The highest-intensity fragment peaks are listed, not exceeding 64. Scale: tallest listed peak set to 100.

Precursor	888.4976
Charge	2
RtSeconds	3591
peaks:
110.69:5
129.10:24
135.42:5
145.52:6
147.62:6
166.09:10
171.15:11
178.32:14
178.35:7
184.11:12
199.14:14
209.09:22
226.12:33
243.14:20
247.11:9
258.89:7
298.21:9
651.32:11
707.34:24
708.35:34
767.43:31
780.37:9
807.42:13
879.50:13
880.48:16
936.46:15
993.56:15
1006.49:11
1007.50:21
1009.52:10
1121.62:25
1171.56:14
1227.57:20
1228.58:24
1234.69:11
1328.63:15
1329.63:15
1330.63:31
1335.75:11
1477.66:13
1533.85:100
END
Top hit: NKPTTLQIYTEQLVK
Chance of being right: 90%
Mods: none; Elemental formula: C80H134N20O25; Theoretical neutral mass: 1774.9829 Da; Precursor error: -1.3 ppm; Explained intensity: 42%; Precursor neutral mass: 1774.981 Da; Order not shown by the fragments: N1-K2, P3-T4, Y9-K15
Fragment annotation: 1533.85 [y13]; 226.12 [b2-NH3]; 767.43 [y13 2+]; 1121.62 [y9]; 129.10 [y1-H2O]; 243.14 [b2]; 880.48 [y7]; 993.56 [y8]; 879.50 [p-H2O 2+]; 1234.69 [y10]; 1335.75 [y11]

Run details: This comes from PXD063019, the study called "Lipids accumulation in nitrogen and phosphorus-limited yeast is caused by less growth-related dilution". The study's record names Yarrowia lipolytica and Rhodotorula toruloides. The sample: strain: IFO0880; material: cells; method: label-free data-dependent acquisition, Orbitrap Fusion Lumos. For digestion, trypsin was used. How were the ions fragmented? By HCD.